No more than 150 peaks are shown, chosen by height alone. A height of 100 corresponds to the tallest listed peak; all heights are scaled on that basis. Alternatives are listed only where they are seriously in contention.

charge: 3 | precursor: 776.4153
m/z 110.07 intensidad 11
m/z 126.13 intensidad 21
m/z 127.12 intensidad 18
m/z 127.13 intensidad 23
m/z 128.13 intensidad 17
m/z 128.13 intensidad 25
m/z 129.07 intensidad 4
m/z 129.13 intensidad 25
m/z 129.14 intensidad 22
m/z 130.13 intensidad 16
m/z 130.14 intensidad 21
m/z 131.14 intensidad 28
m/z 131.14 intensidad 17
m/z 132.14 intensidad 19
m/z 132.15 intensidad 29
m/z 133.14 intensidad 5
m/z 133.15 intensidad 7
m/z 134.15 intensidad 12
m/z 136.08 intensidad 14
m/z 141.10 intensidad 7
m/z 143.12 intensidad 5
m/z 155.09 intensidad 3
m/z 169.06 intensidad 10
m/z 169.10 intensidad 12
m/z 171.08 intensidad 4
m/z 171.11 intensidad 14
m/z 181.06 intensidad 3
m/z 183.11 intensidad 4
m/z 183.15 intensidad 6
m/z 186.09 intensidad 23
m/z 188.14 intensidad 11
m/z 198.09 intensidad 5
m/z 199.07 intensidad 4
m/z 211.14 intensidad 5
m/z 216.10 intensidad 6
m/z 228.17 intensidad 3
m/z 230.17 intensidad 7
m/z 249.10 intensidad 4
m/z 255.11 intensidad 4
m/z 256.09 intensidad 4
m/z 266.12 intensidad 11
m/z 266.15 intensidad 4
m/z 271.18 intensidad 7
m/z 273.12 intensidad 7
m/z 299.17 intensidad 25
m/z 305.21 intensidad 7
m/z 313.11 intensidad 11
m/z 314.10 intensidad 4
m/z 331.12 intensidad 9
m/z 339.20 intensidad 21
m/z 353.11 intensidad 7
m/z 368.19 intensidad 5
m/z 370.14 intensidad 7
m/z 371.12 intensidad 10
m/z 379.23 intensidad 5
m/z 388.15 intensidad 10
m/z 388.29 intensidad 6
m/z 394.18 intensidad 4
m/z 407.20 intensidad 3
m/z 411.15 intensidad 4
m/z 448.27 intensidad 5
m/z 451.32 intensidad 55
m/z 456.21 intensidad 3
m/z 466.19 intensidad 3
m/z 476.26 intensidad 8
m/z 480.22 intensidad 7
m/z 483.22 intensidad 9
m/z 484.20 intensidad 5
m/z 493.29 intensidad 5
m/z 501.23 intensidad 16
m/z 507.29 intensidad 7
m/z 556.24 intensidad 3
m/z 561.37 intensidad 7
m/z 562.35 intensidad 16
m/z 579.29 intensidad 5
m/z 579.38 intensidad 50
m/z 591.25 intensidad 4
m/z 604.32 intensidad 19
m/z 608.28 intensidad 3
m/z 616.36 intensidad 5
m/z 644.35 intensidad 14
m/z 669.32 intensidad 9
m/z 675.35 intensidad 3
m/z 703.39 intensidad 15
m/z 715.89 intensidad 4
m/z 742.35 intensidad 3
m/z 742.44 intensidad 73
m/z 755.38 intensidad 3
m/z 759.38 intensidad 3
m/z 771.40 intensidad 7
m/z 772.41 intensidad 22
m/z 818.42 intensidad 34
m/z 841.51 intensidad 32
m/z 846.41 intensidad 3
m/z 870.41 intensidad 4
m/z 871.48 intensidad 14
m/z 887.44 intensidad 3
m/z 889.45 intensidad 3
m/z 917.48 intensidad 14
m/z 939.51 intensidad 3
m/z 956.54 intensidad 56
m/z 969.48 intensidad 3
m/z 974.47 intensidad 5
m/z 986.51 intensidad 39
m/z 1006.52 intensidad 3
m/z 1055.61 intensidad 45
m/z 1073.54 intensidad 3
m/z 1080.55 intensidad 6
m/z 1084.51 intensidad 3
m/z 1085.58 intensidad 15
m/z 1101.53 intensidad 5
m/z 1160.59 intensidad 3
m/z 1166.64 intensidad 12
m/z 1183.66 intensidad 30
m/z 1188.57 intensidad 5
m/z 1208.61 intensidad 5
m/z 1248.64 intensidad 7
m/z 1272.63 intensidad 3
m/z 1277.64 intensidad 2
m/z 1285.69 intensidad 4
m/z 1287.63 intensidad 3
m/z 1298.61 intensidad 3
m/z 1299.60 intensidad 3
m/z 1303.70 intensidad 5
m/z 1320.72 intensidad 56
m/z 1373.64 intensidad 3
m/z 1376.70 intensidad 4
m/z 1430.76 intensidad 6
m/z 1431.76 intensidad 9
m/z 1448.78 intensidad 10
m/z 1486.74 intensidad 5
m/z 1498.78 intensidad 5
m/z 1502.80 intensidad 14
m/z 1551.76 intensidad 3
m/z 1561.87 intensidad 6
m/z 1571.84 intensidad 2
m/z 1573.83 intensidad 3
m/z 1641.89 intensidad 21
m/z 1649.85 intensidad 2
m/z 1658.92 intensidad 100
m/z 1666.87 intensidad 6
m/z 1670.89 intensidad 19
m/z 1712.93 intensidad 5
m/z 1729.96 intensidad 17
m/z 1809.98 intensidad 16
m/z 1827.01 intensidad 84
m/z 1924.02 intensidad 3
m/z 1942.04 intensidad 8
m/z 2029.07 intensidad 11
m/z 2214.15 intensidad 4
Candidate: LGQSDPAPLQHQVDVYQK(+304.21) [0.99]
Mods: a TMTpro tag on K18
Elemental formula: C97[13C]7H164N26[15N]2O32
Calculated mass: 2326.2242 Da
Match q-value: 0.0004
Neutral mass: 2326.224 Da
Residues the ladder does not order: none
Fragment annotation: 1658.92 -> y11; 1827.01 -> y13; 742.44 -> y3; 956.54 -> y5; 1320.72 -> y8; 451.32 -> y1; 579.38 -> y2; 1055.61 -> y6; 841.51 -> y4; 1183.66 -> y7; 132.15 -> reporter; 131.14 -> reporter; 299.17 -> b3; 129.13 -> reporter; 128.13 -> reporter; 127.13 -> reporter; 186.09 -> internal GQ; 129.14 -> reporter; 1641.89 -> y11-NH3; 126.13 -> reporter; 130.14 -> reporter; 339.20 -> internal PLQ; 604.32 -> internal PLQHQ; 132.14 -> reporter; 127.12 -> reporter; 1729.96 -> y12; 128.13 -> reporter; 131.14 -> reporter; 1809.98 -> y13-NH3; 501.23 -> b5; 562.35 -> y2-NH3; 130.13 -> reporter; 703.39 -> internal PLQHQV; 644.35 -> internal PAPLQH; 171.11 -> b2; 136.08 -> immonium Y; 169.10 -> internal PA; 134.15 -> reporter; 1166.64 -> y7-NH3; 2029.07 -> y15; 313.11 -> internal QSD-H2O; 266.12 -> internal QH; 110.07 -> immonium H; 388.15 -> internal GQSD; 1448.78 -> y9; 669.32 -> b7; 331.12 -> internal QSD; 1431.76 -> y9-NH3; 483.22 -> b5-H2O; 476.26 -> internal PLQH; 1942.04 -> y14; 271.18 -> a3; 273.12 -> internal GQS; 305.21 -> intact tag; 133.15 -> reporter; 141.10 -> internal PA-CO; 480.22 -> internal HQVD; 507.29 -> internal PAPLQ; 561.37 -> y2-H2O; 183.15 -> internal PL-CO; 1430.76 -> y9-H2O; 216.10 -> internal QS; 1561.87 -> y10; 133.14 -> reporter; 211.14 -> internal PL; 198.09 -> internal QS-H2O; 484.20 -> b5-NH3; 143.12 -> a2; 1486.74 -> b14; 368.19 -> b4-H2O; 379.23 -> internal PAPL; 1712.93 -> y12-NH3; 1303.70 -> y8-NH3; 255.11 -> internal GQS-H2O; 2214.15 -> y17; 715.89 -> y9-H2O++; 266.15 -> internal PAP; 394.18 -> internal QHQ; 1272.63 -> b12; 1006.52 -> y15-NH3++; 1924.02 -> y14-H2O; 939.51 -> y5-NH3

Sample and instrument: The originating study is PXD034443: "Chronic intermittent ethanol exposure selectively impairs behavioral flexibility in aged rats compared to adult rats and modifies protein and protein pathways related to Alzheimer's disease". Species sampled: Rattus norvegicus. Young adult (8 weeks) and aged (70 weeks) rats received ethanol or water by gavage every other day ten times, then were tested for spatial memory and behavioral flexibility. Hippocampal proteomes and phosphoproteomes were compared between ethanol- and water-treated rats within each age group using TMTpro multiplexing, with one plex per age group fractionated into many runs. Recorded for this sample: material: hippocampus; time: young adult (8 weeks old at start); tmt mix: ethanol gavage and water gavage rats; fraction: 15. The peptides come from proteins digested with trypsin. Measured on Q Exactive HF.